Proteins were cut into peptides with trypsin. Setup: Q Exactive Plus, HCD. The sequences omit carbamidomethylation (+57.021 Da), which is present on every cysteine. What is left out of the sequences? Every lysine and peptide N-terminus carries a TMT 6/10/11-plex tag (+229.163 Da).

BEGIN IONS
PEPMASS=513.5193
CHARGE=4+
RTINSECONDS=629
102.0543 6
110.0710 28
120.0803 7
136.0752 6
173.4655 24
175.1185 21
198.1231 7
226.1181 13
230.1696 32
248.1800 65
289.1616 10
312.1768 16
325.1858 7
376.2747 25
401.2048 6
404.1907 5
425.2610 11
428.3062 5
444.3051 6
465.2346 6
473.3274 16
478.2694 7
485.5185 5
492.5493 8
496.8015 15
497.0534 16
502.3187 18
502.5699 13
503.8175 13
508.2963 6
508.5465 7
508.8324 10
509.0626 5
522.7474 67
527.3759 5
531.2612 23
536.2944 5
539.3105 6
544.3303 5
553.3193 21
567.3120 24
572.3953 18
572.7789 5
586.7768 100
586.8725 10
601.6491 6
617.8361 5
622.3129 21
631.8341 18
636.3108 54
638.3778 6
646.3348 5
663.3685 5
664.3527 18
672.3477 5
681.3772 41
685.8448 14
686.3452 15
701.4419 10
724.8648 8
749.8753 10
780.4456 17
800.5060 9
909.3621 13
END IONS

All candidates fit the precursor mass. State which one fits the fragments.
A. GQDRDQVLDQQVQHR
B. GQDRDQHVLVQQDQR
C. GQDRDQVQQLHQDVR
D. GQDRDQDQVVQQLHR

(D)

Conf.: 0.99
Peaks accounted for:
586.7768: b8^2
522.7474: b7^2
636.3108: b9^2
681.3772: y5
230.1696: tag ion
110.0710: immonium H
175.1185: y1
553.3193: y4
664.3527: y5-NH3
780.4456: y6
312.1768: y2
686.3452: b10^2 13C
685.8448: b10^2
425.2610: y3
749.8753: b11^2
465.2346: b6^2
401.2048: b5^2
536.2944: y4-NH3